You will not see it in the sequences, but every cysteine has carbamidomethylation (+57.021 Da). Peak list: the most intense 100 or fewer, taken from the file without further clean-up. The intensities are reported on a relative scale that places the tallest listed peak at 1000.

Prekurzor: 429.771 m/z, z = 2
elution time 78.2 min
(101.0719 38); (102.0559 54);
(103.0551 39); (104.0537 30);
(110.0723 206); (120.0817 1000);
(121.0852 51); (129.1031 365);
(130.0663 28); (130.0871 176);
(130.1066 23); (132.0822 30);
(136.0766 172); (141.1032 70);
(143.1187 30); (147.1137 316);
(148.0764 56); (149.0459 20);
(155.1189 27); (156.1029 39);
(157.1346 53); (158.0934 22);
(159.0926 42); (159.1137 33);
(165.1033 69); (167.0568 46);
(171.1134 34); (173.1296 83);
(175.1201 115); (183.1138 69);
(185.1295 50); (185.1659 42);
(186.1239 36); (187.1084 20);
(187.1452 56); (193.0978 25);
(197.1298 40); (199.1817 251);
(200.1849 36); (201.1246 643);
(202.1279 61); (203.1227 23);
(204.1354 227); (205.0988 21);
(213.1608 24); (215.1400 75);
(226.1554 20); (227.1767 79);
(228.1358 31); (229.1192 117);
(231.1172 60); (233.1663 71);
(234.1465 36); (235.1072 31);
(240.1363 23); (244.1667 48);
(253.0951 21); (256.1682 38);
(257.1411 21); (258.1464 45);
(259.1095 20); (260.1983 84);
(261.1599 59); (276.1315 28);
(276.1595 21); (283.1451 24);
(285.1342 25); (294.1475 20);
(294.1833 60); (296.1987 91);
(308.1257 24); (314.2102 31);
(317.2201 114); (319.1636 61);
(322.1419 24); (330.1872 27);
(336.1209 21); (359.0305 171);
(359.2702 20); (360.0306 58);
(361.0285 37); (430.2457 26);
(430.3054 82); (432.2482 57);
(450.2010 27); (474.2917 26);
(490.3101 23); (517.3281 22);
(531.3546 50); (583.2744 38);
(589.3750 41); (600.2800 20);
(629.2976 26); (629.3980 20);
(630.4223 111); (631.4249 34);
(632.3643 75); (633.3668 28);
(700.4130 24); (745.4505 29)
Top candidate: ILSILDGK, 0.99
Elemental formula: C39H71N9O12
Cleavages seen: 7 of 7
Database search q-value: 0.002
From protein: ATP-dependent permease (ADP1, A0A1D8PT53)
Location: 185-192
Observed mass: 857.527 Da
Assigned peaks:
y1	147.1137
y2	204.1354
y3	319.1636
y4	432.2482
y6	632.3643
y7	745.4505
b2	227.1767
b3	314.2102
y1-H2O	129.1031
y1-NH3	130.0871
y2-H2O	186.1239
y2-NH3	187.1084
b3-H2O	296.1987
a2	199.1817
y1-H2O M+1	130.1066
a2 M+1	200.1849
y6 M+1	633.3668

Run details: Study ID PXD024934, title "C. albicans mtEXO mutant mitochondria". Sample organism: Candida albicans. Proteolysis was carried out with trypsin. Measured on LTQ Orbitrap Elite (HCD).